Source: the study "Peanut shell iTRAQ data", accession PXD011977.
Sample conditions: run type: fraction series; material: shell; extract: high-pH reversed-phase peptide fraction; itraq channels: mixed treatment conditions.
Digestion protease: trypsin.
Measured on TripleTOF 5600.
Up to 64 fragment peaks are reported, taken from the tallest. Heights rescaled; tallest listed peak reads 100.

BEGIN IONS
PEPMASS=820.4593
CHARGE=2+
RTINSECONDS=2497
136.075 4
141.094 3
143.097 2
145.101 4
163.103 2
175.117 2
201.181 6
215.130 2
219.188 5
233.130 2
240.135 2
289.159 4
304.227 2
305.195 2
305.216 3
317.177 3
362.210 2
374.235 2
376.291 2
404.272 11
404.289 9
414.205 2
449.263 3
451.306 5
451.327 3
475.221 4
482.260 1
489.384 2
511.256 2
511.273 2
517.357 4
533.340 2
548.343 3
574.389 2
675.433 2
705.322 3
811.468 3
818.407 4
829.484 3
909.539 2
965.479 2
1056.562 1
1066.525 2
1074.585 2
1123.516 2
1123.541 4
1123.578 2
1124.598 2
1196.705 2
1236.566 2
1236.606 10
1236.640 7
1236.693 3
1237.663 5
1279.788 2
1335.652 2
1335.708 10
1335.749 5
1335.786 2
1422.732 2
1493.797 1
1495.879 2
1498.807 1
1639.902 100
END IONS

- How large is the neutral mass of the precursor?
  From (m/z − 1.00728) × 2 we get 1638.904 Da.

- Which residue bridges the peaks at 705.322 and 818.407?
  A gap of 113.085 fits leucine or isoleucine (L/I), residue mass 113.084.

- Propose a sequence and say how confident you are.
  [iTRAQ8plex]-VLGTFLTEGEGGR (secure)

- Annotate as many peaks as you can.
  [(175.117, "y1"), (289.159, "y3"), (475.221, "y5"), (705.322, "y7"), (818.407, "y8"), (965.479, "y9"), (1066.525, "y10"), (1123.541, "y11"), (1236.606, "y12"), (517.357, "b2"), (574.389, "b3"), (675.433, "b4"), (376.291, "a1"), (1639.902, "parent")]

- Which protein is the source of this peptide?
  mannosyl-glycoprotein endo-beta-N-acetylglucosaminidase (Ahy_B07g088062, A0A444YDK8), residues 610 to 622; number of other genes with the same peptide: 1.

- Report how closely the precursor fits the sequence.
  The mass error is +9.5 ppm, as the calculated m/z is 820.4515.

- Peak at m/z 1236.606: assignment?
  Peak at m/z 1236.606, assigned y12: the last 12 residues (LGTFLTEGEGGR), charge 1+.

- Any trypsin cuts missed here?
  None were missed.